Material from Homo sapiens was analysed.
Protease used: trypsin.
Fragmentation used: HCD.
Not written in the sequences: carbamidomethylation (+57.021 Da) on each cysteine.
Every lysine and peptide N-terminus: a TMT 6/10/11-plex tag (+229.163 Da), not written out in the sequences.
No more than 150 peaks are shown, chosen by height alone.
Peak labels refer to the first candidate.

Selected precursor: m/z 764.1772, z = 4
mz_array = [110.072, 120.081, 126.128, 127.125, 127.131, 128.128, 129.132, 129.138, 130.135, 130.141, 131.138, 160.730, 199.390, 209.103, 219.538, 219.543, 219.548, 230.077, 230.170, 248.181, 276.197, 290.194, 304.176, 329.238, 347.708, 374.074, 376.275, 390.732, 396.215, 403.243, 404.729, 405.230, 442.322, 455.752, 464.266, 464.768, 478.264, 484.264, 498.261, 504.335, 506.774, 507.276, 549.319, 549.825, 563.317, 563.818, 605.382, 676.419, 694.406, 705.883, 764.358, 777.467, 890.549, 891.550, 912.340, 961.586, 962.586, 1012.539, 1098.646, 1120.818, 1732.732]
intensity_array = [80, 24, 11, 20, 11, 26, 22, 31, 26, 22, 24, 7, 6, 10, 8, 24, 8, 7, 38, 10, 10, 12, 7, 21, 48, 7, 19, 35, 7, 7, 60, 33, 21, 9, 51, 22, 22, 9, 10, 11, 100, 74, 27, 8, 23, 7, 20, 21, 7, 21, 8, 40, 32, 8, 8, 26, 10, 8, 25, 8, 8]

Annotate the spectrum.
506.774 is b7^2, 110.072 is imm. H, 507.276 is b7^2+i, 404.729 is b5^2, 347.708 is b4^2, 777.467 is y5, 230.170 is whole tag, 405.230 is b5^2+i, 890.549 is y6, 129.138 is reporter, 130.135 is reporter, 961.586 is y7, 128.128 is reporter, 1098.646 is y8, 131.138 is reporter, 120.081 is imm. F, 563.317 is b8^2, 129.132 is reporter, 478.264 is b6^2, 130.141 is reporter, 329.238 is b1, 442.322 is b2, 705.883 is b11^2, 676.419 is y4, 127.125 is reporter, 605.382 is y3, 376.275 is y1, 290.194 is b3^2, 504.335 is y2, 126.128 is reporter, 127.131 is reporter, 498.261 is b7-17^2, 209.103 is HA internal, 962.586 is y7+i, 891.550 is y6+i, 1012.539 is b7, 230.077 is DN internal, 694.406 is b4, 396.215 is b5-17^2, 563.818 is b8^2+i

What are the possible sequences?
VIHDNFGIVEGLMTTVHAITATQK
Certainty: near certain, 99%

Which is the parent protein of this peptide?
Glyceraldehyde-3-phosphate dehydrogenase (GAPDH, P04406), residues 163 to 186.